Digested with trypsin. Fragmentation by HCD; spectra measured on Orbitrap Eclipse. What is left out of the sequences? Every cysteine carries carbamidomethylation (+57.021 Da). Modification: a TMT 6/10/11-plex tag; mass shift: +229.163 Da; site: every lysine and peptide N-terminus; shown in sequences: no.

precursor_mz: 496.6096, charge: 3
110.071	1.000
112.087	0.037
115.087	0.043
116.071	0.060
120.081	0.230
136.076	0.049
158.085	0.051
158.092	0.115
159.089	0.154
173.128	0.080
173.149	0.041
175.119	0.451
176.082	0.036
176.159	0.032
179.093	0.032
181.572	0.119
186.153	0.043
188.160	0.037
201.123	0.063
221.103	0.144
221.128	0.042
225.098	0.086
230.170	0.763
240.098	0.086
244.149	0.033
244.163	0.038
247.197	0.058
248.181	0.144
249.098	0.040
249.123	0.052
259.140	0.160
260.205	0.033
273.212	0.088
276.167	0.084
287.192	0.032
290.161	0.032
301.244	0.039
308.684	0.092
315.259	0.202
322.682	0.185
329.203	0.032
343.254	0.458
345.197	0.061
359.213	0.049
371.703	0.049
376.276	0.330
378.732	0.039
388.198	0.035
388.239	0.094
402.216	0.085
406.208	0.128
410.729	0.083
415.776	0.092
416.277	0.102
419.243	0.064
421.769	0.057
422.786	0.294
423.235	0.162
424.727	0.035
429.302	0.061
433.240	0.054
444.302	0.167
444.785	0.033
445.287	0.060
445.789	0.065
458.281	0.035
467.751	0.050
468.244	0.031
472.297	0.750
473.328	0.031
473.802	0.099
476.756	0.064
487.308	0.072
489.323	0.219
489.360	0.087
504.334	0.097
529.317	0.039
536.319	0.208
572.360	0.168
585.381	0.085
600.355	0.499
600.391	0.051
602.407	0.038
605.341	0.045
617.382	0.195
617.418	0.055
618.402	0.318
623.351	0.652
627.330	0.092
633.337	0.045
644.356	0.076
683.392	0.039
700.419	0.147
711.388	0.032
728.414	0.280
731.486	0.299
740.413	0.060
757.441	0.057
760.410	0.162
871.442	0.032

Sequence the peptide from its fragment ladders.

Given a precursor m/z of 496.6096 and a charge of 3+, the neutral mass equals 1486.807 Da.

The y series goes from the C-terminus, and its starting value is water plus a proton (19.018):
y1 175.119: +156.101 = R
y2 276.167: +101.048 = T
y3 423.235: +147.068 = F
y4 536.319: +113.084 = L/I
y5 623.351: +87.032 = S
y6 760.410: +137.059 = H
From the final y ion to the whole peptide (MH+): 727.40 = a stretch of undetermined residues

Starting from a proton (1.007), the b series reads from the N-terminus:
b1 343.254: +342.247 = L/I with the terminal +229.16
b2 472.297: +129.043 = E
b3 600.355: +128.058 = Q
b4 728.414: +128.059 = Q

The peptide in the match is LEQQHSLFTR, at 1486.810 Da by calculation. Caveat: nothing in these steps tells L from I.

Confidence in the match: confident
Matched peaks: 110.07 imm H, 112.09 imm R-17, 120.08 imm F, 158.09 y1-17, 173.13 internal SL-28, 175.12 y1, 201.12 internal SL, 221.13 internal FT-28, 225.10 internal HS, 230.17 intact tag, 249.12 internal FT, 259.14 y2-17, 276.17 y2, 315.26 a1, 343.25 b1, 371.70 y6-18^2+, 406.21 y3-17, 423.24 y3, 424.73 b5-17^2+, 433.24 b5^2+, 444.30 a2, 467.75 b6-18^2+, 468.24 b6-17^2+, 472.30 b2, 476.76 b6^2+, 536.32 y4, 572.36 a3, 600.36 b3, 605.34 y5-18, 623.35 y5, 700.42 a4, 711.39 b4-17, 728.41 b4, 760.41 y6, 871.44 y7-17